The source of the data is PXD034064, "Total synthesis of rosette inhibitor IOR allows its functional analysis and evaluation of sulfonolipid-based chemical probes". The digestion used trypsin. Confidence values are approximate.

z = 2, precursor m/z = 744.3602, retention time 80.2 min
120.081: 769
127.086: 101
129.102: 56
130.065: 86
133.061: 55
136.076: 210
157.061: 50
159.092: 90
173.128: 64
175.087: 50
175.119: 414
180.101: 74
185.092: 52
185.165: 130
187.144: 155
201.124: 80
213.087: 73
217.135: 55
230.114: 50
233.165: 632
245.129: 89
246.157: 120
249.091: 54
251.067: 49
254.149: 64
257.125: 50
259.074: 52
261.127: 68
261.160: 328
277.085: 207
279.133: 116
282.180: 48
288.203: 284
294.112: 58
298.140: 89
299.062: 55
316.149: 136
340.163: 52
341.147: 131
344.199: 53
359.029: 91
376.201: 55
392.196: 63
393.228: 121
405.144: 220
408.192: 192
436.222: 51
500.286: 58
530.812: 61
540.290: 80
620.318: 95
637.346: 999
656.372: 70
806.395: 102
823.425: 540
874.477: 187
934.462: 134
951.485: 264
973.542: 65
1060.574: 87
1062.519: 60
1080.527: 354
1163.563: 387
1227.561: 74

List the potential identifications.
FIM(ox)EQWPFFAR (0.99)

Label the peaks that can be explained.
120.081 [immonium F]; 159.092 [immonium W]; 175.119 [y1]; 217.135 [PF-CO internal]; 233.165 [a2]; 245.129 [PF internal]; 246.157 [y2]; 249.091 [M(ox)E-CO internal]; 259.074 [M(ox)E-H2O internal]; 261.127 [IM(ox) internal]; 261.160 [b2]; 277.085 [M(ox)E internal]; 344.199 [b3-CH4SO]; 376.201 [y3-NH3]; 392.196 [PFF internal]; 393.228 [y3]; 405.144 [M(ox)EQ internal]; 408.192 [b3]; 540.290 [y4]; 620.318 [y5-NH3]; 637.346 [y5]; 806.395 [y6-NH3]; 823.425 [y6]; 934.462 [y7-NH3]; 951.485 [y7]; 1062.519 [y8-H2O]; 1080.527 [y8]; 1163.563 [y9-CH4SO]; 1227.561 [y9]